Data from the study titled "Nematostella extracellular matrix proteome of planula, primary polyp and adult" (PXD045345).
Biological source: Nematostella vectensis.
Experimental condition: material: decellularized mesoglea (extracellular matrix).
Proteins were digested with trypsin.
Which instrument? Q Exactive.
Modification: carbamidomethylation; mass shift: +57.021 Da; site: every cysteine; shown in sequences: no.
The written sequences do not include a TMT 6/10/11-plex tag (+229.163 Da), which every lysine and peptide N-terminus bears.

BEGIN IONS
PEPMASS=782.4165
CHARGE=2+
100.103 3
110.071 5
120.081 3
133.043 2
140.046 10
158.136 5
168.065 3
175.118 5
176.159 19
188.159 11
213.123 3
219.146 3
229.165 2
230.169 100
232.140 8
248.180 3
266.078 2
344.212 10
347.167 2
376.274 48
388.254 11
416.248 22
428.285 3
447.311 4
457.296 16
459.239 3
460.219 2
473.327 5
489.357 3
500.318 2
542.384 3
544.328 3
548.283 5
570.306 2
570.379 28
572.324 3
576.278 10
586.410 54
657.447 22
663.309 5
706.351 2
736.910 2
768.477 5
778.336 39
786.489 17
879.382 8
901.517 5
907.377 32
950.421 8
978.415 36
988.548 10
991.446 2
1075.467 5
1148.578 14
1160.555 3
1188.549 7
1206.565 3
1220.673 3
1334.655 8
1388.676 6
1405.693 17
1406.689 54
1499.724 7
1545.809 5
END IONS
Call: WCSDEAPIK
Chance of being right: 0.99
Elemental formula: C64[13C]8H112N14[15N]2O20S; Error: +1.0 ppm; Intensity explained: 63%; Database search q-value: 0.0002; Protein match: ADF-H domain-containing protein (NEMVEDRAFT_v1g236760, A7RYS8); Residues: 106-114; Observed mass: 1562.818 Da
Annotation: {"376.274": "y1", "489.357": "y2", "586.410": "y3", "657.447": "y4", "786.489": "y5", "901.517": "y6", "988.548": "y7", "1148.578": "y8", "416.248": "b1", "576.278": "b2", "663.309": "b3", "778.336": "b4", "907.377": "b5", "978.415": "b6", "1075.467": "b7", "1188.549": "b8", "768.477": "y5-H2O", "388.254": "a1", "548.283": "a2", "879.382": "a5", "950.421": "a6", "1160.555": "a8", "133.043": "C(cam) immonium", "230.169": "cleaved tag"}